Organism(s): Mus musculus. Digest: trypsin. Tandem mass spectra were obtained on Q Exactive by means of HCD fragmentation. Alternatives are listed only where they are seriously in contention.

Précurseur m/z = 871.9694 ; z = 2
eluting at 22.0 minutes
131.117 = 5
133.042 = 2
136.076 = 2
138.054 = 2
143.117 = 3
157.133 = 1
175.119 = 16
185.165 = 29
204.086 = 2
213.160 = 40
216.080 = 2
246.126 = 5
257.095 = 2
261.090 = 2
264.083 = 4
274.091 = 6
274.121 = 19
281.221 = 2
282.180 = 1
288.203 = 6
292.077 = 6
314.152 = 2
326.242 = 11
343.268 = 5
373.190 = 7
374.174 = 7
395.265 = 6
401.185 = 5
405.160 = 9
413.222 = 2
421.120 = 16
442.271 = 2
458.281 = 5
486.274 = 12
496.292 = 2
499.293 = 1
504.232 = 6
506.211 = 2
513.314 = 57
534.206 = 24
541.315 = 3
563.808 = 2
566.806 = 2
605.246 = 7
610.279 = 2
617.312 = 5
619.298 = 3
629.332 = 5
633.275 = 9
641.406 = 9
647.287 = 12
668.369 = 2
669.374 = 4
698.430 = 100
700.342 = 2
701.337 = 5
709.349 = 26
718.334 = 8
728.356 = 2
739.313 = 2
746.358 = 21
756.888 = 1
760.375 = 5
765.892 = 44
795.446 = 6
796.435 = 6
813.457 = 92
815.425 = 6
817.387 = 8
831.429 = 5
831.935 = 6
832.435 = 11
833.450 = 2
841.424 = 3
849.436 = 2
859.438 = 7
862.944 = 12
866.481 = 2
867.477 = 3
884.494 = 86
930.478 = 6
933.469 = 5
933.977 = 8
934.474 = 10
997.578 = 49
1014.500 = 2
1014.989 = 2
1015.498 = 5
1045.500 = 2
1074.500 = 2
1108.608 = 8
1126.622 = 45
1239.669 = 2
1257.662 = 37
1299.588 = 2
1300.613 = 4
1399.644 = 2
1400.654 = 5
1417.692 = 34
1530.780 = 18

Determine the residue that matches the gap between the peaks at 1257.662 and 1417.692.
Between the peaks lies a gap of 160.030, matching cysteine (C) with carbamidomethylation, for which the residue mass is 160.031.

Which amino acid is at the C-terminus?
R, arginine.

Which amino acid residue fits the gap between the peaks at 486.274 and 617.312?
The residue matching the gap of 131.038 is methionine (M), residue mass 131.040.

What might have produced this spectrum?
#1 LVLC(cam)MELAN(deam)GKPQIR | 0.99

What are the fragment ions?
y1 175.119
y2 288.203
y4 513.314
y5 641.406
y6 698.430
y7 813.457
y8 884.494
y9 997.578
y9^2+ 499.293
y10 1126.622
y10^2+ 563.808
y11 1257.662
y11^2+ 629.332
y12 1417.692
y12^2+ 709.349
y13 1530.780
y13^2+ 765.892
y14^2+ 815.425
b2 213.160
b3 326.242
b4 486.274
b5 617.312
b6 746.358
b7 859.438
b8 930.478
b9 1045.500
y4-17 496.292
y7-17 796.435
y10-18 1108.608
y12-17 1400.654
y12-18^2+ 700.342
y13-18^2+ 756.888
b7-18 841.424
a2 185.165
a4 458.281
int(LC(cam)-28) 246.126
int(ME) 261.090
int(C(cam)M-28) 264.083
int(LC(cam)) 274.121
int(C(cam)M) 292.077
int(VLC(cam)) 373.190
int(MEL) 374.174
int(LC(cam)M) 405.160
int(C(cam)ME) 421.120
int(VLC(cam)M) 504.232
int(LC(cam)ME) 534.206
immonium C(cam) 133.042